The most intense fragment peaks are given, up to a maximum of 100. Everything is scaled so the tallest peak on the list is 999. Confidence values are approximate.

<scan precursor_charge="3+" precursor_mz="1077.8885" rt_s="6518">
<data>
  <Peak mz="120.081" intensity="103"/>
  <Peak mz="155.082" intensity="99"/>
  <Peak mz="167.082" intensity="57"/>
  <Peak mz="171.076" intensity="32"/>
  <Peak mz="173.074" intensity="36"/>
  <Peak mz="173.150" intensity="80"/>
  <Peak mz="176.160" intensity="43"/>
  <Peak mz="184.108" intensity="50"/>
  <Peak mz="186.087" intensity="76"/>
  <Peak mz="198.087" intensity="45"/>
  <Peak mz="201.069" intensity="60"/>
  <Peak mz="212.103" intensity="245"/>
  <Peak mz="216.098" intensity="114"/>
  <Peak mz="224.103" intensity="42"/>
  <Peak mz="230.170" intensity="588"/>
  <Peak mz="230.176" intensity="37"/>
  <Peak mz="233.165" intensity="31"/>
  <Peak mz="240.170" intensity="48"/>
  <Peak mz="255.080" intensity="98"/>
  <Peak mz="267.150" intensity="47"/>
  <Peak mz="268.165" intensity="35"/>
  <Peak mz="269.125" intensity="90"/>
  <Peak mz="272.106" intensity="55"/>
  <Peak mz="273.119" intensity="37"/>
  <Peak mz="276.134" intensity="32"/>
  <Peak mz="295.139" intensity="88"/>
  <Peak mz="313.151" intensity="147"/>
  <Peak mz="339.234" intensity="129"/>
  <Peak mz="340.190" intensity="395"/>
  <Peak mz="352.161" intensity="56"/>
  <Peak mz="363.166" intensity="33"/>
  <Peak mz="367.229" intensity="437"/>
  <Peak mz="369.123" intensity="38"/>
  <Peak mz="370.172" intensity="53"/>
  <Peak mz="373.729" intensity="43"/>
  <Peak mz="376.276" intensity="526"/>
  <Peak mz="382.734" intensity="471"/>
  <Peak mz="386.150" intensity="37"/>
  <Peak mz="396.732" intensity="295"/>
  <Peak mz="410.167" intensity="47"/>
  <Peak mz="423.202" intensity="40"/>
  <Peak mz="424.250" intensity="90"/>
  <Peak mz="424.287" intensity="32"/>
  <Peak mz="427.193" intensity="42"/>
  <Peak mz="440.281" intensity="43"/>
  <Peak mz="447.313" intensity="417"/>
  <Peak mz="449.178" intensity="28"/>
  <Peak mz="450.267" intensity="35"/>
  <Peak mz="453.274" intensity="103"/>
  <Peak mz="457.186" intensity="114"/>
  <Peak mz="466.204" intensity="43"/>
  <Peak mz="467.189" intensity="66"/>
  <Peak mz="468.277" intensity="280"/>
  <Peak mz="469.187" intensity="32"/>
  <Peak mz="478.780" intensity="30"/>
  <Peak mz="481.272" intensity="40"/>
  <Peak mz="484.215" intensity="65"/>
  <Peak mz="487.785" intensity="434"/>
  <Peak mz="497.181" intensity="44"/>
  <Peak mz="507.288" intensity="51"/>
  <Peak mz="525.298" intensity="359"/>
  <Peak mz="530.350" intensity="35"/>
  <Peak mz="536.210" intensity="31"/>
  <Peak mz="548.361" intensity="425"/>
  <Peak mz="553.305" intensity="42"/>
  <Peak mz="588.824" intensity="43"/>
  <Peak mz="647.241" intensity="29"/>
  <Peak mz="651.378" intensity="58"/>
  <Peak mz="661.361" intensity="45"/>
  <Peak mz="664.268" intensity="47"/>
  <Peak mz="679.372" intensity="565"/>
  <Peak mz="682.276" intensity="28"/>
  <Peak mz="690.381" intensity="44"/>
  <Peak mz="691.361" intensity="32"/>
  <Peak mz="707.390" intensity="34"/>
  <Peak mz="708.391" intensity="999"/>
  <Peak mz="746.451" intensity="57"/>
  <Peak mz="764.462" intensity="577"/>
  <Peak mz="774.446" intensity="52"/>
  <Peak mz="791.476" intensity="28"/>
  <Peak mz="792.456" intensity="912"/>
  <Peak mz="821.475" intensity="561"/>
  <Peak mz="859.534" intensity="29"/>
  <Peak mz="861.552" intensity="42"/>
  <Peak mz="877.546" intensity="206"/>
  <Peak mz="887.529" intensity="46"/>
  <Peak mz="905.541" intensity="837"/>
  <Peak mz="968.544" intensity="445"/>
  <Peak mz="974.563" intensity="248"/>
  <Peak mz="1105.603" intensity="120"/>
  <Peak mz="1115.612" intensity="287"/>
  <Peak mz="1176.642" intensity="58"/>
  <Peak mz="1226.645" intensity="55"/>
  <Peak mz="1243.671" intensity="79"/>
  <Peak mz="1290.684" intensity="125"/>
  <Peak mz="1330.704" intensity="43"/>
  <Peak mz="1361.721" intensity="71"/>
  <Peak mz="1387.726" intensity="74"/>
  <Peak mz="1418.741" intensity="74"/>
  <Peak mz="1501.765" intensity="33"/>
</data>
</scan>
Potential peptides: {"[TMT6plex]-HTGPGILS[Dehydrated]MANAGPNTNGSQFFIC[Carbamidomethyl]TAK[TMT6plex]": "highly likely"}
Matched intensity: 87% | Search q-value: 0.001 | Protein: Peptidyl-prolyl cis-trans isomerase A (PPIA, P62937) | Location: 92-118 | Species: Homo sapiens
Assignments: immonium F = 120.081, int. GP = 155.082, int. S[Dehydrated]M-CO = 173.074, int. PN-CO = 184.108, int. AN = 186.087, int. NT-H2O = 198.087, int. S[Dehydrated]M = 201.069, int. PN = 212.103, int. NT = 216.098, intact tag = 230.170, int. PGI = 268.165, int. GPN = 269.125, int. S[Dehydrated]MA = 272.106, int. TNG = 273.119, int. QF = 276.134, int. PNT-H2O = 295.139, int. PNT = 313.151, a1+ = 339.234, b5++ = 340.190, int. SQF = 363.166, b1+ = 367.229, int. GPNT = 370.172, y1+ = 376.276, int. S[Dehydrated]MAN = 386.150, b6++ = 396.732, int. QFF = 423.202, int. PNTN = 427.193, a2+ = 440.281, y2+ = 447.313, b2-H2O+ = 450.267, b7++ = 453.274, b2+ = 468.277, b8-H2O++ = 478.780, int. PNTNG = 484.215, b8++ = 487.785, b3-H2O+ = 507.288, b3+ = 525.298, y3-H2O+ = 530.350, y3+ = 548.361, b9++ = 553.305, b10++ = 588.824, a5+ = 651.378, b5-H2O+ = 661.361, b5+ = 679.372, y4-H2O+ = 690.381, y4-NH3+ = 691.361, y4+ = 708.391, a6+ = 764.462, b6-H2O+ = 774.446, b6+ = 792.456, y5+ = 821.475, a7+ = 877.546, b7-H2O+ = 887.529, b7+ = 905.541, y6+ = 968.544, b8+ = 974.563, b9+ = 1105.603, y7+ = 1115.612, b10+ = 1176.642, y8-NH3+ = 1226.645, y8+ = 1243.671, b11+ = 1290.684, y9+ = 1330.704, b12+ = 1361.721, y10+ = 1387.726, b13+ = 1418.741, y11+ = 1501.765

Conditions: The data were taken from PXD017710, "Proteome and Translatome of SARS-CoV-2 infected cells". This one is from Homo sapiens. Enzymatic digestion was performed using trypsin. The fragmentation method was HCD, and the measurements were made on Q Exactive HF.